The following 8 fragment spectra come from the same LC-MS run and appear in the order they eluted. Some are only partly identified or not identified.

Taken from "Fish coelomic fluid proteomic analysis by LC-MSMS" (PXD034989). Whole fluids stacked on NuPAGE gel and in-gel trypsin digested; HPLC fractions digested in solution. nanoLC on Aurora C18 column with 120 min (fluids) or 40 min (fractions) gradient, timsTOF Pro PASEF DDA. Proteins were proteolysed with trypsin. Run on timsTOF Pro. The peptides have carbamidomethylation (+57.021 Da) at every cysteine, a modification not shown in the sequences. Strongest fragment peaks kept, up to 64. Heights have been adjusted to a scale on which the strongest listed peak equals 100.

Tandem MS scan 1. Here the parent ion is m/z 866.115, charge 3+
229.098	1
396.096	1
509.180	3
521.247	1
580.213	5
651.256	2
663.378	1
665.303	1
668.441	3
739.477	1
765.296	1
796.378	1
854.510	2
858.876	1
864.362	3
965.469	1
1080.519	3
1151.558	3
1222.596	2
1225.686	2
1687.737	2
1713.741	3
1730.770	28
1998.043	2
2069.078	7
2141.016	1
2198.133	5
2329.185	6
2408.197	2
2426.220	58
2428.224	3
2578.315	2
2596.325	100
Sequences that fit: {"GLPMEADEDKSVVQDKDAPLAVLR": 0.90}
Annotation: 668.441 is y6 | 739.477 is y7 | 854.510 is y8 | 1225.686 is y11 | 1998.043 is y18 | 2069.078 is y19 | 2198.133 is y20 | 2329.185 is y21 | 2408.197 is y22-H2O | 2426.220 is y22 | 2596.325 is p

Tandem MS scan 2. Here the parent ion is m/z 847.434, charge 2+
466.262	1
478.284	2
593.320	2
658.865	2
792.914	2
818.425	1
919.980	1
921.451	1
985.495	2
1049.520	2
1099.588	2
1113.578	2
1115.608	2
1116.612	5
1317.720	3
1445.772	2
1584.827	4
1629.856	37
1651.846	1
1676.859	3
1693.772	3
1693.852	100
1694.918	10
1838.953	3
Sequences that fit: {"TM[+15.9949]ELSPAILEDFRR": 0.90}
Annotation: 466.262 is y7-NH3^2+ | 478.284 is y3 | 593.320 is y4 | 658.865 is y11^2+ | 818.425 is y6-NH3 | 1099.588 is y9-NH3 | 1116.612 is y9 | 1445.772 is y12 | 1693.852 is p

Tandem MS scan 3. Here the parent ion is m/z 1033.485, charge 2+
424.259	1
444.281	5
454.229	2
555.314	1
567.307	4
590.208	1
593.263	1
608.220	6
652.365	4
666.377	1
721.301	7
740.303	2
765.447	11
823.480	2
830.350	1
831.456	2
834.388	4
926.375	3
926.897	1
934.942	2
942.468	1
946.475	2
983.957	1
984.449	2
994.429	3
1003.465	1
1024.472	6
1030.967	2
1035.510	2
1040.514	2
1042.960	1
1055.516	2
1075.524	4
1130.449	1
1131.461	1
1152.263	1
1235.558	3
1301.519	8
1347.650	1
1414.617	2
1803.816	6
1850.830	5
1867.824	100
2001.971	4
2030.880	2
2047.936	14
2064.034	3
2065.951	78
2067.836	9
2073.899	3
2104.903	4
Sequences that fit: {"VVPGADLIGNGFDAM[+15.9949]AEAM[+15.9949]R": 0.90}
Annotation: 424.259 is b5 | 454.229 is int(PGADL) | 567.307 is int(PGADLI) | 593.263 is y5 | 652.365 is b7 | 740.303 is y6 | 765.447 is b8 | 926.375 is y8 | 983.957 is y19^2+ | 1024.472 is p-H2O^2+ | 1130.449 is y10 | 1131.461 is y10 isotope | 1301.519 is y12 | 1414.617 is y13 | 1803.816 is y18-CH4SO | 1850.830 is y18-NH3 | 1867.824 is y18 | 2065.951 is p

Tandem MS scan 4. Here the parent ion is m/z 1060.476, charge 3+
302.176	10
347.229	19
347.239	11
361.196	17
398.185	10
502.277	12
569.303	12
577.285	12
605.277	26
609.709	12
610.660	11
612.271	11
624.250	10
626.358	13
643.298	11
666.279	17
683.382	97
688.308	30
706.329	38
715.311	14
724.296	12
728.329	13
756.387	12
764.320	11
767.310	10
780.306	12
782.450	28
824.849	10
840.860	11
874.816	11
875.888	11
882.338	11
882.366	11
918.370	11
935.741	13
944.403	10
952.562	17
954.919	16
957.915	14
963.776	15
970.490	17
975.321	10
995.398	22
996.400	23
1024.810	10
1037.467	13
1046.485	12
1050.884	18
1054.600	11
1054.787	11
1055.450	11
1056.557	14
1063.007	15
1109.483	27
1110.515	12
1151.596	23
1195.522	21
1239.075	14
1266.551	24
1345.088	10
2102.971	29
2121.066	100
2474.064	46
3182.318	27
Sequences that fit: {"MGTAMLTPTVEGDLDM[+15.9949]AYASLNTDGSCWR": 0.90}
Annotation: 361.196 is y2 | 577.285 is a6 | 605.277 is b6 | 688.308 is b7-H2O | 706.329 is b7 | 715.311 is y12^2+ | 780.306 is y6 | 995.398 is y8 | 996.400 is y8 isotope | 1054.787 is p-NH3^3+ | 1195.522 is y10 | 1266.551 is y11 | 2474.064 is y22

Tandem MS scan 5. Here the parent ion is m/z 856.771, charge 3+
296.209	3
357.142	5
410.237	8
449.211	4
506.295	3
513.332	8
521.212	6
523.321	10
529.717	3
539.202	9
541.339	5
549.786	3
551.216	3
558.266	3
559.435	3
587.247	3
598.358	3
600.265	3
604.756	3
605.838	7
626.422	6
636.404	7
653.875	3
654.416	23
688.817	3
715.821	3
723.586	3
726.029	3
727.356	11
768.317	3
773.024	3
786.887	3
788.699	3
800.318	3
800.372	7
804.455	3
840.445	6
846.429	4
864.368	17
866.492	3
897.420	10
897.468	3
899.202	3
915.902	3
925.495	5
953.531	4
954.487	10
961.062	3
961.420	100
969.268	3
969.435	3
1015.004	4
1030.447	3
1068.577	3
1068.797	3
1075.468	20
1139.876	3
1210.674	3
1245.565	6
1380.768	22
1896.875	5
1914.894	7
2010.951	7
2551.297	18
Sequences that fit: {"ISIGGLLPDSGVTLGLNPPLDGCM[+15.9949]R": 0.90}
Annotation: 357.142 is int(PDSG) | 410.237 is b5-H2O | 523.321 is b6-H2O | 529.717 is y9-NH3^2+ | 539.202 is y4 | 541.339 is b6 | 626.422 is a7 | 636.404 is b7-H2O | 654.416 is b7 | 800.372 is y7-CH4SO | 864.368 is y7 | 866.492 is b9 | 897.420 is y8-CH4SO | 953.531 is b10 | 961.420 is y8 | 1075.468 is y9 | 1210.674 is b13 | 1245.565 is y11 | 1380.768 is b15 | 1896.875 is y18-H2O | 1914.894 is y18 | 2010.951 is y19-NH3

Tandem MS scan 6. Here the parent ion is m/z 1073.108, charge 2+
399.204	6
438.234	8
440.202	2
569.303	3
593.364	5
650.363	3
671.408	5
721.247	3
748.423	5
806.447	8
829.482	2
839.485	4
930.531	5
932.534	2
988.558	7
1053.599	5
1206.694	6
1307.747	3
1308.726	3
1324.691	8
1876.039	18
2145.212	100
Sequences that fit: {"AVVPGLMVATLYTVHVYALK": 0.90}
Annotation: 593.364 is y5 | 650.363 is b7-H2O | 829.482 is y7 | 930.531 is y8 | 1206.694 is y10 | 1307.747 is y11 | 1876.039 is y17 | 2145.212 is p

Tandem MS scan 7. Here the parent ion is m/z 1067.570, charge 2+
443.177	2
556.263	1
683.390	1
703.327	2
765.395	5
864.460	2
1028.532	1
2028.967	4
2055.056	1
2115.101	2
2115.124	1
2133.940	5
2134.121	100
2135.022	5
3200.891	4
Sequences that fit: {"KAELVCDVIELVPGFMSVK": 0.60}
Annotation: 765.395 is y7 | 864.460 is y8 | 1028.532 is b9 | 2134.121 is p

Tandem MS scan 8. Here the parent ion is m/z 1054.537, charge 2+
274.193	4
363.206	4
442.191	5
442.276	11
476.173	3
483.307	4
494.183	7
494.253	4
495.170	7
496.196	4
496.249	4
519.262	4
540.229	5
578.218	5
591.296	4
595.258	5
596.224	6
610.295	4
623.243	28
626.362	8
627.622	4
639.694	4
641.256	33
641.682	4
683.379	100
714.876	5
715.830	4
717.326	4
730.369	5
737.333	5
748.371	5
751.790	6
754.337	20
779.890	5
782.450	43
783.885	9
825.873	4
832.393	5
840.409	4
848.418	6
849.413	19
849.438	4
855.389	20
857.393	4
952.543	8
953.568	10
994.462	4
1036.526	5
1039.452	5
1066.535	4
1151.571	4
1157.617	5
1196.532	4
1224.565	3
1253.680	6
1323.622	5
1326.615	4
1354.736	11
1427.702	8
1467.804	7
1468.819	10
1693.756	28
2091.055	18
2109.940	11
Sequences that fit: {"DYNTFITAETGLVGPSPAVR": 0.99}
Annotation: 274.193 is y2 | 442.276 is y4 | 476.173 is b4-H2O | 494.183 is b4 | 623.243 is b5-H2O | 626.362 is y6 | 641.256 is b5 | 683.379 is y7 | 754.337 is b6 | 782.450 is y8 | 855.389 is b7 | 952.543 is y10 | 1253.680 is y13 | 1326.615 is b12 | 1354.736 is y14 | 1467.804 is y15 | 1468.819 is y15 isotope